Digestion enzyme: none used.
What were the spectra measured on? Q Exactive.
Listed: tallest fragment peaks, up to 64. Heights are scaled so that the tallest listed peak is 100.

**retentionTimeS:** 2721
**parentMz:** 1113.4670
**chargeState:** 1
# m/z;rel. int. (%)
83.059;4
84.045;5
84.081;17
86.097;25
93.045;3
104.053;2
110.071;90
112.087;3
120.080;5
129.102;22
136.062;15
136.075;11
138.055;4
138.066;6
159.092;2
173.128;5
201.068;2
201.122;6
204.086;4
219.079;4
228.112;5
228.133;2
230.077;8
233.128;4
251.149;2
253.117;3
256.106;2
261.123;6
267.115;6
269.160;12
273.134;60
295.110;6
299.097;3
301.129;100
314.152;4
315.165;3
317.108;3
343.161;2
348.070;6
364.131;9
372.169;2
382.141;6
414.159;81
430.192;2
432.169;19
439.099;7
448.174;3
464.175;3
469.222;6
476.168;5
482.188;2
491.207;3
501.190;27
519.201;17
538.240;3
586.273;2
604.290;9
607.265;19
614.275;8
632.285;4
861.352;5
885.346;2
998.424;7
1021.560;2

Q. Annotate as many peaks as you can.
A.
86.10	L/I immonium
104.05	M immonium
110.07	H immonium
120.08	F immonium
136.08	Y immonium
173.13	SI-CO internal
201.07	MS-H2O internal
201.12	SI internal
219.08	MS internal
228.13	IN internal
230.08	ND internal
253.12	y2
267.12	YM-CO internal
273.13	a2
295.11	YM internal
299.10	NDS-H2O internal
301.13	b2
315.17	SIN internal
317.11	NDS internal
343.16	IND internal
364.13	YMS-H2O internal
382.14	YMS internal
430.19	SIND internal
432.17	b3
464.18	y4-H2O
482.19	y4
491.21	a4
501.19	b4-H2O
519.20	b4
604.29	a5
614.28	b5-H2O
632.29	b5
861.35	b7

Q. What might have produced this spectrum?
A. HYMSINDSF, probability 0.99

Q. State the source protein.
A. Protein bicaudal D homolog 2 (BICD2, Q8TD16), residues 263 to 271.

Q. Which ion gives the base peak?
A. The peak at m/z 301.129 belongs to b2, i.e. the first 2 residues (HY), charge 1+.

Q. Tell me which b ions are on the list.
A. b2, b3, b4, b5 and b7.

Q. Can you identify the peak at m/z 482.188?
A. The ion observed at m/z 482.188 is y4. It represents the last 4 residues (NDSF), charge 1+.